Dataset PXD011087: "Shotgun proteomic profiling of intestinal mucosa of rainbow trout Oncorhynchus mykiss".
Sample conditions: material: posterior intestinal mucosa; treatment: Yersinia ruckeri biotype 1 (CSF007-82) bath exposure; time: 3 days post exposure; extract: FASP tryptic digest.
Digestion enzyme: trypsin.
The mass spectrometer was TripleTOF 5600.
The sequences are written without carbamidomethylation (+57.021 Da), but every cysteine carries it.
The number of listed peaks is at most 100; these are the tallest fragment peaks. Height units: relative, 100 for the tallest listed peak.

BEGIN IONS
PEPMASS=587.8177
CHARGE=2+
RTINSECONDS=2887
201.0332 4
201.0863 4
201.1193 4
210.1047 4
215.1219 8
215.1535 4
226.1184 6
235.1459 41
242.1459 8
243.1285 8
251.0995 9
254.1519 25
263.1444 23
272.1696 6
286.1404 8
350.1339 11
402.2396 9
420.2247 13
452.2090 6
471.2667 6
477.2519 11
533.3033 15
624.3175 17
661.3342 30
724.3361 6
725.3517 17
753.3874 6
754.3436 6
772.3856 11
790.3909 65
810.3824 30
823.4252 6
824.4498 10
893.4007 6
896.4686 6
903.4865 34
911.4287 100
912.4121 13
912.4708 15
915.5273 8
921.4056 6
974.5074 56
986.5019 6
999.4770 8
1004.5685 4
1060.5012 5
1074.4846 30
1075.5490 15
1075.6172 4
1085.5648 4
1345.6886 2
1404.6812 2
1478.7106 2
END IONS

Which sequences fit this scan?
VTALEQMVQR
Conf.: 99%

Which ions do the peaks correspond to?
y6 (790.3909); y8 (974.5074); y7 (903.4865); y5 (661.3342); b3-H2O (254.1519); y9 (1075.5490); y6-H2O (772.3856); y3 (402.2396)

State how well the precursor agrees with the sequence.
A theoretical m/z of 587.8161 puts the error at +2.8 ppm.

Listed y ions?
y3, y5, y6, y7, y8 and y9.